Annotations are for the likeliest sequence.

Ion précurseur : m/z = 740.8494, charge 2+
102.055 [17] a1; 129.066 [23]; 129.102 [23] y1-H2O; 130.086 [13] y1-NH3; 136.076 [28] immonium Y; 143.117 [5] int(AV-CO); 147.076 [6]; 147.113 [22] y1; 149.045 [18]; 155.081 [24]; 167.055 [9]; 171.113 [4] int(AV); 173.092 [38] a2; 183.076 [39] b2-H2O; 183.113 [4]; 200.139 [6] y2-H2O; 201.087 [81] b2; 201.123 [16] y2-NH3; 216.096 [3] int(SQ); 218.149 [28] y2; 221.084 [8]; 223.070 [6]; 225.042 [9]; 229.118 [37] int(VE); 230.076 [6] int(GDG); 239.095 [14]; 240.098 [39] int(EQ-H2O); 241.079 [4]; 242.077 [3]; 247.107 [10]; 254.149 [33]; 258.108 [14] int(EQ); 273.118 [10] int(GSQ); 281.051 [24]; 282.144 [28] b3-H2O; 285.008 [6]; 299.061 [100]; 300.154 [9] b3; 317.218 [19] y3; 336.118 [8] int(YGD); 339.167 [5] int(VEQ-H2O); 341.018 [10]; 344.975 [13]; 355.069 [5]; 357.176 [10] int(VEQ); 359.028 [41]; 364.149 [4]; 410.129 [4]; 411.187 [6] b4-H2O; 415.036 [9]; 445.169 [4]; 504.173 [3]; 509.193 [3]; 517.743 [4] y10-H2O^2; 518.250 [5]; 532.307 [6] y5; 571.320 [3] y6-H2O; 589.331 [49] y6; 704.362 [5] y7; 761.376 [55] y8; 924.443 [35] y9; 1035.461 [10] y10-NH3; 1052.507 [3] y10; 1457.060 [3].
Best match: EAVEQYGDGSQVAK, very strong, 99%
Modified residues: none
Intensity explained: 63%
Cleavages seen: 11 of 13
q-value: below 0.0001
Source protein: Cobalamin-independent methionine synthase MetE C-terminal/archaeal domain-containing protein (BG04_5907, A0A0B6AQE2)
Taxon: Priestia megaterium

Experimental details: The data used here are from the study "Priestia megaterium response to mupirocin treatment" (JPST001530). Source species: Priestia megaterium NBRC 15308 = ATCC 14581. Conditions of this sample: strain: NBRC 15308 (ATCC 14581). Peptides were produced with trypsin as the protease. Instrument = Q Exactive.